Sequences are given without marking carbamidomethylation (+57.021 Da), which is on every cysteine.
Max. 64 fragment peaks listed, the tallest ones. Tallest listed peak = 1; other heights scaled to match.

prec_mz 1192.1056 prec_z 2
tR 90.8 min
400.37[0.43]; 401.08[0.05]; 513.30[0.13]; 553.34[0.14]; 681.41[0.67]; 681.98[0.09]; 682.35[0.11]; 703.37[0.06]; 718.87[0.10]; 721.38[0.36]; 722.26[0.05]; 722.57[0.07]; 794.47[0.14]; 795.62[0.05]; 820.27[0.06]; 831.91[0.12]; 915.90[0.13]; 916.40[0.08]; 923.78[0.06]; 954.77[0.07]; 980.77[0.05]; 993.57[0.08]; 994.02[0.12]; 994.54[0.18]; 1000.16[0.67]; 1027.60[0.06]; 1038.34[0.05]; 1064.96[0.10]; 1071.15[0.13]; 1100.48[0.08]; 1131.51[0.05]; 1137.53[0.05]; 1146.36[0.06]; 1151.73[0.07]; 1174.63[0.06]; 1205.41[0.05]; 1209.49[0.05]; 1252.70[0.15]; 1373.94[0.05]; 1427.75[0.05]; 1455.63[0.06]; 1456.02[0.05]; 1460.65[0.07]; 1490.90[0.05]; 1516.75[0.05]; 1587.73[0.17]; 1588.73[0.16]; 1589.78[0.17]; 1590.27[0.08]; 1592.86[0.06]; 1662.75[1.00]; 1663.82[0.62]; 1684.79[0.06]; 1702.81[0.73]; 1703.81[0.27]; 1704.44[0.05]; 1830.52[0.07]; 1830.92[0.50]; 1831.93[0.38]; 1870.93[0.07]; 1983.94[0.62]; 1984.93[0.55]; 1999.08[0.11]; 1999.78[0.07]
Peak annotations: [(400.37, "y4"), (513.30, "y5 +L"), (681.41, "y7 +PA"), (794.47, "y8 +L"), (1137.53, "y11 +VDE"), (1252.70, "y12 +D"), (1662.75, "y16"), (831.91, "y16++"), (1830.92, "y18 +PA"), (915.90, "y18++"), (1999.08, "y20 +PA"), (1000.16, "y20++"), (1064.96, "y21++ +E"), (1100.48, "y22++ +A"), (553.34, "b6"), (721.38, "b8 +PA"), (1131.51, "b12"), (1460.65, "b15 +DVD"), (1589.78, "b16 +E"), (1702.81, "b17 +L"), (1870.93, "b19 +PA"), (1983.94, "b20 +L"), (703.37, "b8-H2O"), (1684.79, "b17-H2O"), (722.26, "b8 M+1"), (795.62, "y8 M+1"), (1663.82, "y16 M+1"), (1703.81, "b17 M+1"), (1831.93, "y18 M+1"), (1984.93, "b20 M+1")]
Interpretation: LAAEPAPAPPTDDVDELPALPAGR
Chance of being right: 99%
Also possible: nothing close
Mods: none
Elemental formula: C105H167N27O36
Intensity explained: 77%
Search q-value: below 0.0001
Measured neutral mass: 2382.197 Da
Order not shown by the fragments: L1-A2, P5-A6, P7-A8, P9-D12, V14-D15, P18-A19, P21-R24

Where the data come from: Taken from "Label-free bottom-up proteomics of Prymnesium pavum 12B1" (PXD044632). The sample was obtained from Prymnesium parvum. The sample: strain: 12B1; material: lyophilized cell pellet; extract: tryptic peptides (urea/SDS lysate). Protease: trypsin. Instrument: Orbitrap Fusion; fragmentation: CID. Fragment m/z values are accurate only to about 0.5.